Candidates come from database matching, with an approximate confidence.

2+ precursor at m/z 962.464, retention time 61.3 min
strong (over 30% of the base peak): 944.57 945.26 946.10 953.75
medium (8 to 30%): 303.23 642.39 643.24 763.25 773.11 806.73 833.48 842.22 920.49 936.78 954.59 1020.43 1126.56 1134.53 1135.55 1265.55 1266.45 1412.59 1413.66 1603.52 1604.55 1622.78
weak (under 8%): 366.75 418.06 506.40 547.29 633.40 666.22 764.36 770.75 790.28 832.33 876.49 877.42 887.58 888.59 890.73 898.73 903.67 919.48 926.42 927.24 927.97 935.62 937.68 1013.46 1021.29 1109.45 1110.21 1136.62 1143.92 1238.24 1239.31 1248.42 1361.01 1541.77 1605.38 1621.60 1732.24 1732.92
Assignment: QLAAQFMNGSLSEEDKR
Conf.: near certain
Molecular formula: C80H130N24O29S | Share of listed intensity explained: 45% | Bonds covered: 12 of 16 | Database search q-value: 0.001 | From protein: BH3-interacting domain death agonist (Bid, P70444) | Protein positions: 108-124 | Organism: Mus musculus
Peak annotations: p-H2O^2 (953.75); y2 (303.23); y15^2 (842.22); b6-NH3 (642.39); y9 (1020.43); y10 (1134.53); b15-NH3 (1604.55); y11 (1265.55); y11 iso1 (1266.45); y10 iso1 (1135.55); y6 (763.25); b15-H2O (1603.52); y12 (1412.59); y14^2 (806.73); b6-NH3 iso1 (643.24); y12 iso1 (1413.66); y6 iso1 (764.36); b15-NH3 iso1 (1605.38); y9 iso1 (1021.29); b15 (1621.60); y13^2 (770.75); y7 (876.49); y3 (418.06); y11^2 (633.40); y4 (547.29); y7 iso1 (877.42); b7 (790.28)

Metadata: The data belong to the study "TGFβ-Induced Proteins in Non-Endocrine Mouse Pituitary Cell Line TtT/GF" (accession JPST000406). The sample was obtained from Mus musculus. The sample: strain: TtT/GF; material: cultured cells; silac mix: vehicle (light) and TGFβ (heavy); fraction: fraction 5. The peptides result from digestion with trypsin. The mass spectrometer used for acquisition was LTQ Orbitrap. Fragment masses are of low resolution, good to about 0.5 m/z.